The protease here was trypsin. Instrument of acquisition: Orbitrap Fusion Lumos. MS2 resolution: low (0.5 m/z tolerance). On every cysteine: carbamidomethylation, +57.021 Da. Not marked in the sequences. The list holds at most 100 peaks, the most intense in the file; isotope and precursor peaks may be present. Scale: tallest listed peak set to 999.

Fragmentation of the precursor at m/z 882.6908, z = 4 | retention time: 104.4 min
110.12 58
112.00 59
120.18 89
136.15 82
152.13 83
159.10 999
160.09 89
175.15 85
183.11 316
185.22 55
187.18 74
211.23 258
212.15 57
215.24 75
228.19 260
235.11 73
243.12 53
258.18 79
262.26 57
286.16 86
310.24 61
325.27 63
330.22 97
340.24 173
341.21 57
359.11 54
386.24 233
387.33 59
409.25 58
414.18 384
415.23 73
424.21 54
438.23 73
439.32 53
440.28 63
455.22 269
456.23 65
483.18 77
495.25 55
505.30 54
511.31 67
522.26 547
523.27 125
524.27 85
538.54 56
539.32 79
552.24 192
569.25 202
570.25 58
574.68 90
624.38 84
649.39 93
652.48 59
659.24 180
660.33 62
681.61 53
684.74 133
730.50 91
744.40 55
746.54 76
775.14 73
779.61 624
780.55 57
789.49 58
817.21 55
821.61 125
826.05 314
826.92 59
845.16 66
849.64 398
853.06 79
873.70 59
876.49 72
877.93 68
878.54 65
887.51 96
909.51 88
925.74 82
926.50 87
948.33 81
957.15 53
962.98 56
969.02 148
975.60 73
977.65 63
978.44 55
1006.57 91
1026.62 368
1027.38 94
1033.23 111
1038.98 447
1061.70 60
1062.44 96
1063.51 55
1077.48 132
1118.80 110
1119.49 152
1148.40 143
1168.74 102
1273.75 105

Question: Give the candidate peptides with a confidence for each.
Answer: AGVWPLEDNPLVNAPHIQSELVAEW[Dioxidation]AHPYSR
Probability: 0.90

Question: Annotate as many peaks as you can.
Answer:
mz,ion
110.12,immonium H
136.15,immonium Y
159.10,immonium W
175.15,y1
228.19,b3
330.22,y5++
386.24,a4
414.18,b4
415.23,b4 isotope
511.31,b5
522.26,y4
523.27,y4 isotope
539.32,y8++
574.68,y9++
624.38,b6
659.24,y5
660.33,y5 isotope
684.74,y17+++
779.61,y20+++
849.64,y22+++
887.51,y23+++
909.51,y15++
925.74,y24+++
948.33,y7
969.02,y25+++ or y16-H2O++
1006.57,y26+++
1026.62,y17++
1038.98,y27+++
1062.44,b10-NH3 or y18++
1077.48,y8
1119.49,y19++
1148.40,y9
1168.74,y20++
1273.75,y22++

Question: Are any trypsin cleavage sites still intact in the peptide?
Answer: It has none.